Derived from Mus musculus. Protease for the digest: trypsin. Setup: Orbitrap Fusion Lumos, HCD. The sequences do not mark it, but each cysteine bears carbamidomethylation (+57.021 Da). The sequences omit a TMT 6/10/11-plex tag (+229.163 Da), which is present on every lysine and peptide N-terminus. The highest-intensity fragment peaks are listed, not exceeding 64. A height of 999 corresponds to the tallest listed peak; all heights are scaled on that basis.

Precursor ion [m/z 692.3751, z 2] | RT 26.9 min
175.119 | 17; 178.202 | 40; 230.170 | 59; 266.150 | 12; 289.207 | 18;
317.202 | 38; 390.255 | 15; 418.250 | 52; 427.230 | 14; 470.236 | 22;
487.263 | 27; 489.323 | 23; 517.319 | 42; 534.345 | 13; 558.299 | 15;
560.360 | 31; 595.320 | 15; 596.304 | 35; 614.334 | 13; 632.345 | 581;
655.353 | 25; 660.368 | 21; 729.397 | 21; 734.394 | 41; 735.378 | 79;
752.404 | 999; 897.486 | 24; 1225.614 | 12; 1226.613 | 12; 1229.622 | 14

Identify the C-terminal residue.
Arginine (R).

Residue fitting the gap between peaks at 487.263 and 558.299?
The observed gap, 71.036, agrees with the residue mass of alanine (A), 71.037.

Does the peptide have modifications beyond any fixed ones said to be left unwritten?
Modifications to report: none.

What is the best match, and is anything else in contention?
STVDPPAPSAGR
Match confidence: confident, 99%

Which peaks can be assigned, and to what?
175.119 = y1; 487.263 = y5; 558.299 = y6; 655.353 = y7; 752.404 = y8; 317.202 = b1; 418.250 = b2; 517.319 = b3; 632.345 = b4; 729.397 = b5; 897.486 = b7; 470.236 = y5-17; 734.394 = y8-18; 735.378 = y8-17; 614.334 = b4-18; 289.207 = a1; 390.255 = a2; 489.323 = a3; 266.150 = PPA internal; 230.170 = tag ion

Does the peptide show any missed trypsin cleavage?
Zero.

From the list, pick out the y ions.
y1, y5, y6, y7 and y8.